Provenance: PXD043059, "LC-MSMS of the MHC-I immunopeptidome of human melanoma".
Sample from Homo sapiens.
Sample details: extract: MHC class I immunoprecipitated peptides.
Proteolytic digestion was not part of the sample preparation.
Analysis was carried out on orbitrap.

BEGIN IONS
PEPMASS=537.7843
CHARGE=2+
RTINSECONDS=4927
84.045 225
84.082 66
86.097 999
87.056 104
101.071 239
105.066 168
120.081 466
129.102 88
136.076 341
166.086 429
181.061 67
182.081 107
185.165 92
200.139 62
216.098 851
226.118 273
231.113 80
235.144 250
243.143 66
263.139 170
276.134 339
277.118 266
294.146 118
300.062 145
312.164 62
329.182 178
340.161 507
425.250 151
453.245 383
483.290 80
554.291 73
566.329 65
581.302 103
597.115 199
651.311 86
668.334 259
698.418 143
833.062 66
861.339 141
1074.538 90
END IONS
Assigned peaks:
| m/z | ion |
|---|---|
| 166.086 | y1 |
| 294.146 | y2 |
| 216.098 | b2 |
| 329.182 | b3 |
| 554.291 | b5 |
| 668.334 | b6 |
| 276.134 | y2-H2O |
| 277.118 | y2-NH3 |
| 651.311 | b6-NH3 |
| 226.118 | PQ internal |
| 340.161 | PQN internal |
| 453.245 | LPQN internal |
| 581.302 | PQNIQ internal |
| 84.045 | imm. Q-NH3 |
| 86.097 | imm. L/I |
| 87.056 | imm. N |
| 101.071 | imm. Q |
| 120.081 | imm. F |
Interpretation: SQLPQNIQF (very strong, 99%)
Modified residues: none | Formula: C48H75N13O15 | Mass error: +3.2 ppm | Intensity explained: 69% | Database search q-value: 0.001 | Precursor neutral mass: 1073.554 Da